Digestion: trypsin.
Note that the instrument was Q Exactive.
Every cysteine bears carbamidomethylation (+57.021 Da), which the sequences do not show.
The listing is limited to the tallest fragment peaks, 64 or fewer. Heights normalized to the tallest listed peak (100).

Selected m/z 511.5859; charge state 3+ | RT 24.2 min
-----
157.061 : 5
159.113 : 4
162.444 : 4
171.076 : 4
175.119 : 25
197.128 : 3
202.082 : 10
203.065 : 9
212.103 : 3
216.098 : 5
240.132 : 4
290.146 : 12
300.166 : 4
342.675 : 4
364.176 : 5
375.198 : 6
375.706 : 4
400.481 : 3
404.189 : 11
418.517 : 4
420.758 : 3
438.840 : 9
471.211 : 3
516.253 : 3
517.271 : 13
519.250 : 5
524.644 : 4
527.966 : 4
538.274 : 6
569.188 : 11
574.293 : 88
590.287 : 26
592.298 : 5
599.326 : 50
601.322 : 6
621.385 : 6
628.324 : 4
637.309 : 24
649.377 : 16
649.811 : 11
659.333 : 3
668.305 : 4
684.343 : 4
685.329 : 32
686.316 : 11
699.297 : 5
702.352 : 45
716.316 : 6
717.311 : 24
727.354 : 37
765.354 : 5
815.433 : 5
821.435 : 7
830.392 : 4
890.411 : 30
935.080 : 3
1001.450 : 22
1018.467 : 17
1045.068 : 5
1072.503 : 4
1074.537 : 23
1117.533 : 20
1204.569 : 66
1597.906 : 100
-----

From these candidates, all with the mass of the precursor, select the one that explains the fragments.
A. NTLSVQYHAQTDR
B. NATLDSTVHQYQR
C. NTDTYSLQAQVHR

It is A, NTLSVQYHAQTDR.

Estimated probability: 99%
Fragment matches: 175.119 -> y1, 290.146 -> y2, 519.250 -> y4, 590.287 -> y5, 727.354 -> y6, 364.176 -> y6^2, 890.411 -> y7, 1018.467 -> y8, 1117.533 -> y9, 1204.569 -> y10, 659.333 -> y11^2, 216.098 -> b2, 1001.450 -> y8-NH3